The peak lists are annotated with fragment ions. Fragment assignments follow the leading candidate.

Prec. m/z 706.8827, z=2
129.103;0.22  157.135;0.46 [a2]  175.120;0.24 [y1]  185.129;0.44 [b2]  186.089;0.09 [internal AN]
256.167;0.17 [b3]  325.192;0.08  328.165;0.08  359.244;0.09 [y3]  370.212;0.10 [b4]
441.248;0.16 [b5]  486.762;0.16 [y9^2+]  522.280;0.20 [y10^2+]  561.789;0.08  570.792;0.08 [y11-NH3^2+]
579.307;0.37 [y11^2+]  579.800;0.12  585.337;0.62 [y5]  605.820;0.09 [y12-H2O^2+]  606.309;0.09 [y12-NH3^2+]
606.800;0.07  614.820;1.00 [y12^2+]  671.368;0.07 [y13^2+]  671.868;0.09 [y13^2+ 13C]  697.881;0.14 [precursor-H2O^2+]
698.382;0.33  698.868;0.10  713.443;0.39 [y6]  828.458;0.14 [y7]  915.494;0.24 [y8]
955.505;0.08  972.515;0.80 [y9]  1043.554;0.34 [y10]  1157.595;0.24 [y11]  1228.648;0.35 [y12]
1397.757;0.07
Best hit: AIANAGSDKPEAIR
Certainty: firm, 99%
Modifications: none; Formula: C59H101N19O21; Calculated mass: 1411.7419 Da; Precursor mass error: +6.3 ppm; Explained intensity: 85%; Bonds covered: 11 of 13; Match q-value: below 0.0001; Order not fixed by the main ion series: P10-E11, A12-I13

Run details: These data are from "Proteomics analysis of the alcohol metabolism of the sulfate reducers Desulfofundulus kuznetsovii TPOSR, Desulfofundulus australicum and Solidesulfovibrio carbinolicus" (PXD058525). Experimental condition: material: cells; genotype: wild type; treatment: electron donor: ethanol; dose: 20 mM; medium: sulfate basal medium with cobalt and vitamin B12; time: mid-exponential phase. enzyme=trypsin. Spectra were acquired by HCD fragmentation; the instrument was Orbitrap Exploris 480.